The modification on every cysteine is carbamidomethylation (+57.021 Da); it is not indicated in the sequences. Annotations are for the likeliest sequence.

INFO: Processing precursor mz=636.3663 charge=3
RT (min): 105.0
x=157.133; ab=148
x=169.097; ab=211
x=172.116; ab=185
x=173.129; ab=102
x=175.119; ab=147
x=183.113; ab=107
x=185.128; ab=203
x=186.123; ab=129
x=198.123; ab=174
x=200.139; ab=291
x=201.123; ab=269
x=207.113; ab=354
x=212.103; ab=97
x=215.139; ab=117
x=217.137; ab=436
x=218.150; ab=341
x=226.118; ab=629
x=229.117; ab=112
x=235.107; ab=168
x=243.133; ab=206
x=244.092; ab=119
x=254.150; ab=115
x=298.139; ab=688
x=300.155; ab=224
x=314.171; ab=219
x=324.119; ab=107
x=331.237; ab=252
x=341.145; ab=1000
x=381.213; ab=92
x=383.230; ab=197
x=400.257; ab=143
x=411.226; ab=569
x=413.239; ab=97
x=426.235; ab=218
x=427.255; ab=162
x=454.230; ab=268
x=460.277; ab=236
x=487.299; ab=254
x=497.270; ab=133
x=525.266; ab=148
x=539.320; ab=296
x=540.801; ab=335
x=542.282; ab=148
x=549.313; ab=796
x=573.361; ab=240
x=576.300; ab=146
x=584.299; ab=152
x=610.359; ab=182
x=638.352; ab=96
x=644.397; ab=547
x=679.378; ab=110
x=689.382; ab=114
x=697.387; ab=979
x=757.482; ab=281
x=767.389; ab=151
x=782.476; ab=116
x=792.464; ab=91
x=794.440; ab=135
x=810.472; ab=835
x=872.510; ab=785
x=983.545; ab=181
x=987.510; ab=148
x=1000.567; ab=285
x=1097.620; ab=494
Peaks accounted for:
internal PQD 341.145
b7 697.387
b8 810.472
y10(2+) 549.313
y8 872.510
internal PAE 298.139
internal PQ 226.118
internal PAEI 411.226
y6 644.397
y10 1097.620
y2 218.150
y10-NH3(2+) 540.801
y2-H2O 200.139
y9 1000.567
y7 757.482
b2 201.123
internal IPQD 454.230
y3 331.237
y5 573.361
y4 460.277
internal DIA 300.155
internal AEI 314.171
internal KPAE 426.235
internal PA 169.097
internal EI 243.133
internal IA 185.128
b4-NH3 383.230
y9-NH3 983.545
internal PQ-CO 198.123
internal IALE 427.255
internal PQDIA 525.266
internal IA-CO 157.133
b4 400.257
internal QD 244.092
internal EI-CO 215.139
a8 782.476
b3-H2O 254.150
internal DI 229.117
b7-H2O 679.378
b2-H2O 183.113
a2 173.129
internal DIAL 413.239
internal PQDIAL 638.352
b8-H2O 792.464
Possible identities:
  ISAKPAEIPQDIALELAK - 0.99
Modifications: none
Elemental formula: C86H147N21O27
Calculated mass: 1906.0775 Da
Precursor error: -0.2 ppm
Matched intensity: 79%
Backbone bonds with an ion: 12 of 17
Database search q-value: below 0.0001
Source protein: Parvulin-like PPIase (SPO2456, Q5LQN2)
Species: Ruegeria pomeroyi
Observed mass: 1906.077 Da
Residues whose order the peaks leave open: I1-S2, A3-K4, P5-E7, A17-K18

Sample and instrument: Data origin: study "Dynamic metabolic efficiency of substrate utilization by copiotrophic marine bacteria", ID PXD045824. The study's record names Alteromonas macleodii and Ruegeria pomeroyi DSS-3. Experimental condition: strain: DSS-3; material: cells; medium: glucose + acetate. Cleavage enzyme: trypsin. Note that the instrument was Orbitrap Fusion.